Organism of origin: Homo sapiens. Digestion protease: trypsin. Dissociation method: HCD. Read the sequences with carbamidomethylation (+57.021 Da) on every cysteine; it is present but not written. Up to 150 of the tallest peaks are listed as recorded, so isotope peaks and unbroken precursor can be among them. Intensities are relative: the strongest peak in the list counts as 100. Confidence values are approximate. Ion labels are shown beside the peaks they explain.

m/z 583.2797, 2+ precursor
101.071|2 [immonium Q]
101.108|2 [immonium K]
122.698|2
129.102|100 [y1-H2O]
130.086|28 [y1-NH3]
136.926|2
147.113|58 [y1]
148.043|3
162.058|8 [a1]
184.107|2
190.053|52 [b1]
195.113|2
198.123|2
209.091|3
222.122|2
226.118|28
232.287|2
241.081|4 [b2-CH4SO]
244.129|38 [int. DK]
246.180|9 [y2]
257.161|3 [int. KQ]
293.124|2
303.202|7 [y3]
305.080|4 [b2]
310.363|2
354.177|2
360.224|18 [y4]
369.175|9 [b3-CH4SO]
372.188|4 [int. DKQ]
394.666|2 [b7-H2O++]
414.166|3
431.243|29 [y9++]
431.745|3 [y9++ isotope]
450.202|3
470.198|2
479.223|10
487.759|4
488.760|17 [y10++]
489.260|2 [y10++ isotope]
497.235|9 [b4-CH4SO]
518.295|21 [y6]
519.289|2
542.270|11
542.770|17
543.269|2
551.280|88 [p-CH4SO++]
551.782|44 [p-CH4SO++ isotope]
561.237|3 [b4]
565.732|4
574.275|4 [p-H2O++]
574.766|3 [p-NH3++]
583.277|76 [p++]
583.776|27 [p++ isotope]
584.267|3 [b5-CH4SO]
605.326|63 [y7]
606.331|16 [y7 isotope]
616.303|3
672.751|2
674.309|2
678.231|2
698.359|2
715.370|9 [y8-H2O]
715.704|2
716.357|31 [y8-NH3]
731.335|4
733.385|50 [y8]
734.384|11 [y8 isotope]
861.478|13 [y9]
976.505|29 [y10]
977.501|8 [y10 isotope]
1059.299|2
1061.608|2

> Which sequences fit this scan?
[Acetyl]-M[Oxidation]DKQSSAGGVK
Conf.: very high, 99%

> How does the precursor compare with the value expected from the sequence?
m/z calculated: 583.2795. Resulting error: +0.3 ppm.

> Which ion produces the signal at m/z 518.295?
m/z 518.295 is identified as y6, representing the last 6 residues (SAGGVK), charge 1+.

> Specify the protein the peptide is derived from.
Sperm protein associated with the nucleus on the X chromosome A (SPANXA1, Q9NS26), residues 1 to 11; it is shared, with other genes numbering 2.